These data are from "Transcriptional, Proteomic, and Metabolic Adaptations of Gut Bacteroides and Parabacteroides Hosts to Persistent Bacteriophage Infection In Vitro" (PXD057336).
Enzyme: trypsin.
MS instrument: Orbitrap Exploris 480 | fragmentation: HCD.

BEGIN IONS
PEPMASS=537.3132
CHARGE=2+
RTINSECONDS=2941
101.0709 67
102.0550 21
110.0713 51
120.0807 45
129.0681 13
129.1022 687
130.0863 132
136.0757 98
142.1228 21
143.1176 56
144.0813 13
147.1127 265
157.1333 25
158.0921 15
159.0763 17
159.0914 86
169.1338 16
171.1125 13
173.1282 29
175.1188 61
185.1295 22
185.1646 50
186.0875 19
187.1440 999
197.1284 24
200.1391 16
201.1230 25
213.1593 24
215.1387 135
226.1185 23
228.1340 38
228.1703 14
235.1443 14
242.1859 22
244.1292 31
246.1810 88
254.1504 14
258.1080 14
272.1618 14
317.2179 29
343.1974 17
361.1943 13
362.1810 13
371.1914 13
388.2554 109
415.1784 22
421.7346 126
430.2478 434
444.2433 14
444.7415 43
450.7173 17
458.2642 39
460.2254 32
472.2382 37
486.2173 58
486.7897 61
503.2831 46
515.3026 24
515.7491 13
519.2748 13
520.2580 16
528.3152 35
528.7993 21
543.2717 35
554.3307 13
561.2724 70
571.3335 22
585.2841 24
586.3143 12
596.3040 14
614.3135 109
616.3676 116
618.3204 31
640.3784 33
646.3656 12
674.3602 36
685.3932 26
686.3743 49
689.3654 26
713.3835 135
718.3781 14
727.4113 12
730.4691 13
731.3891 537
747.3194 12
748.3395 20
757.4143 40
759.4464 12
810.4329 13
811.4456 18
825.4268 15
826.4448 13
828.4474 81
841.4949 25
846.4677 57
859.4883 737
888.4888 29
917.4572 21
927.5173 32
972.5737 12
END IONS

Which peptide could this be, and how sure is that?
TIKDLDAAVK
Estimated probability: 99%
Close rivals: none

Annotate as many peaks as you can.
147.11 y1; 246.18 y2; 317.22 y3; 388.26 y4; 503.28 y5; 616.37 y6; 731.39 y7; 859.49 y8; 430.25 y8++; 972.57 y9; 486.79 y9++; 215.14 b2; 458.26 b4; 686.37 b6; 757.41 b7; 828.45 b8; 927.52 b9; 129.10 y1-H2O; 130.09 y1-NH3; 228.17 y2-H2O; 713.38 y7-H2O; 421.73 y8-NH3++; 197.13 b2-H2O; 810.43 b8-H2O; 187.14 a2; 528.80 parent-NH3++; 143.12 internal AV-CO; 171.11 internal AV; 242.19 internal IK; 244.13 internal KD; 258.11 internal DAA; 371.19 internal LDAA; 472.24 internal KDLD

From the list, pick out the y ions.
y1, y2, y3, y4, y5, y6, y7, y8 and y9.